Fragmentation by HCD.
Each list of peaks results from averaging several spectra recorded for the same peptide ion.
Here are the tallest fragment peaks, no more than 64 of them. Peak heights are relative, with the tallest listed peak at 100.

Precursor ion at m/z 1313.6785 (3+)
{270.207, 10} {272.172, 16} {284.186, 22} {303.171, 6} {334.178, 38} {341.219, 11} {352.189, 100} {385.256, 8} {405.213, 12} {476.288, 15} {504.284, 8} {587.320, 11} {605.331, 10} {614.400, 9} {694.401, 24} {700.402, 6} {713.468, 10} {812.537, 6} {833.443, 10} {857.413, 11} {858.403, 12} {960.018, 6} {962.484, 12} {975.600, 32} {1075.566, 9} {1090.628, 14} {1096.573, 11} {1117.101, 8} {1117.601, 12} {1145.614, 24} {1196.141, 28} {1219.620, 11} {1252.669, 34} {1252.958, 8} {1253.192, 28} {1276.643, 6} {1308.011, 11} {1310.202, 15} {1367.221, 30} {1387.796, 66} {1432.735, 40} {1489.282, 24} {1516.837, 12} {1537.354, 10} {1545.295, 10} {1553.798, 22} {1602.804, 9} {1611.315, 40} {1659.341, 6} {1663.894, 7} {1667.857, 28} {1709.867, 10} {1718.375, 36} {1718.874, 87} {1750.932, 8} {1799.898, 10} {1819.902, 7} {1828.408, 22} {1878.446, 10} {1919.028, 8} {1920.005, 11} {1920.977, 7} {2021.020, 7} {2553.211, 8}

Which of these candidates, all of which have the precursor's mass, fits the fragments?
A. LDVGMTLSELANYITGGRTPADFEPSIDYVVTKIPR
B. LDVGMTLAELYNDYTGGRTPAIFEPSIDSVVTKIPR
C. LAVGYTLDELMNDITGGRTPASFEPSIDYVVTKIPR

C. Per candidate, the matched b and y ions number 12 for A, 8 for B and 35 for C.

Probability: 0.99
Identified fragments:
272.172 → y_2+
341.219 → b_4+
385.256 → y_3+
476.288 → a_5+
504.284 → b_5+
587.320 → b_6-H2O+
605.331 → b_6+
614.400 → y_5+
694.401 → y_12++
700.402 → b_7-H2O+
713.468 → y_6+
812.537 → y_7+
833.443 → b_8+
960.018 → y_17++
962.484 → b_9+
975.600 → y_8+
1075.566 → b_10+
1090.628 → y_9+
1117.101 → y_20++
1117.601 → y_20++ 13C
1145.614 → y_21++
1196.141 → y_22++
1252.669 → y_23++
1253.192 → y_23++ 13C
1308.011 → parent-NH3+++
1310.202 → y_24++
1367.221 → y_25++
1387.796 → y_12+
1432.735 → y_26++
1489.282 → y_27++
1516.837 → y_13+
1545.295 → y_28-NH3++
1553.798 → y_28++
1602.804 → y_29-NH3++
1611.315 → y_29++
1659.341 → y_30-NH3++
1663.894 → y_14+
1667.857 → y_30++
1709.867 → y_31-NH3++
1718.375 → y_31++
1718.874 → y_31++ 13C
1750.932 → y_15+
1799.898 → y_32++
1819.902 → y_33-NH3++
1828.408 → y_33++
1919.028 → y_17+
1920.005 → y_17+ 13C
1920.977 → y_17+ 13C2
2021.020 → b_19+